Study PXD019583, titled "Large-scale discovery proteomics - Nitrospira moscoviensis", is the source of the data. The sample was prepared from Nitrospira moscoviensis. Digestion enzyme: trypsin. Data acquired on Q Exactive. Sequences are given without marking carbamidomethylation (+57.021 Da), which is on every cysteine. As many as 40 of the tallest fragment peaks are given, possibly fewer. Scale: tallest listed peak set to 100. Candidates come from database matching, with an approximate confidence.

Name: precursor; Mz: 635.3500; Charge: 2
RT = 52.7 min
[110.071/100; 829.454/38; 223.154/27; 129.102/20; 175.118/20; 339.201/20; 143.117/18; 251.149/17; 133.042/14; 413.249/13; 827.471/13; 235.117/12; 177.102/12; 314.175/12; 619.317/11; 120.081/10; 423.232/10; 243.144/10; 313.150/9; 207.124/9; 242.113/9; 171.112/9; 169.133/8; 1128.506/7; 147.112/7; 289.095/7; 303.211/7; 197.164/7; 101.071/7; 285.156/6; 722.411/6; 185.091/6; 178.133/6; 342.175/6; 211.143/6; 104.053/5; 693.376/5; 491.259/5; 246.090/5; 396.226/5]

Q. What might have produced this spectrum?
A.
#1 GLGGGVPIGACLAK: 99%

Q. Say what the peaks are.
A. y(1)-H2O = 129.102; imm(C(cam)) = 133.042; a(2) = 143.117; y(1) = 147.112; b(2) = 171.112; b(4) = 285.156; internal GAC = 289.095; internal PIGA = 339.201; b(5) = 342.175; b(6)-H2O = 423.232; y(4) = 491.259; y(6) = 619.317; y(8) = 829.454

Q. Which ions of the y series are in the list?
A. y1, y4, y6 and y8.